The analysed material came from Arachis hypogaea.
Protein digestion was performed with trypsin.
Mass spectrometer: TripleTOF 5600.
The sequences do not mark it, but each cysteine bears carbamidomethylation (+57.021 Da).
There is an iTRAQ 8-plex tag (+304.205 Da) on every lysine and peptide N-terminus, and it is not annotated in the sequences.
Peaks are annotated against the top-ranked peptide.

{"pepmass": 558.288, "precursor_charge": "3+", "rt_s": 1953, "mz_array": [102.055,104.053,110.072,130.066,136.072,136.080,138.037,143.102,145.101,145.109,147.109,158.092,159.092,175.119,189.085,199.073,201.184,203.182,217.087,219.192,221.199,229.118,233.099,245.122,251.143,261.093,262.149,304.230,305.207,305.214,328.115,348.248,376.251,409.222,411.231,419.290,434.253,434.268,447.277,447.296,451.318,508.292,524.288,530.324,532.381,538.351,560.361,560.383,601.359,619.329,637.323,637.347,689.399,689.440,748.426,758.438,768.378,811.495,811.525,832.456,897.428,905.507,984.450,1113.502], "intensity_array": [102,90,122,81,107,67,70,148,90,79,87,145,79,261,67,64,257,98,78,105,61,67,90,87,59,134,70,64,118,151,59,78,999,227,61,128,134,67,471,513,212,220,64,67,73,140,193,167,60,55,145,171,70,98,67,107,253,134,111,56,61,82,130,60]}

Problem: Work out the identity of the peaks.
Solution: 102.055 imm E, 104.053 imm M, 158.092 y1-17, 175.119 y1, 229.118 internal-EV, 233.099 internal-EM-28, 245.122 y2-17, 261.093 internal-EM, 262.149 y2, 305.214 intact tag, 348.248 a1, 376.251 b1, 409.222 y3, 419.290 a2, 447.296 b2, 508.292 y4, 532.381 a3, 560.361 b3, 619.329 y5-18, 637.323 y5, 758.438 b5-18, 768.378 y6, 897.428 y7, 905.507 b6, 984.450 y8, 1113.502 y9

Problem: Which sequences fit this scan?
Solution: AAIESEMEVFSR
Conf.: confident, 99%

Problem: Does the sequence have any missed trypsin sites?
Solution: No missed sites.

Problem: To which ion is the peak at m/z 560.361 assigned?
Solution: It is b3 at m/z 560.361: the first 3 residues (AAI), charge 1+.

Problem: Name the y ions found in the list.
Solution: y1, y2, y3, y4, y5, y6, y7, y8 and y9.

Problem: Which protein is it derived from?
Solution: SLH domain-containing protein (Ahy_B05g073956, A0A444YXI4), residues 717 to 728; number of other genes with the same peptide: 1.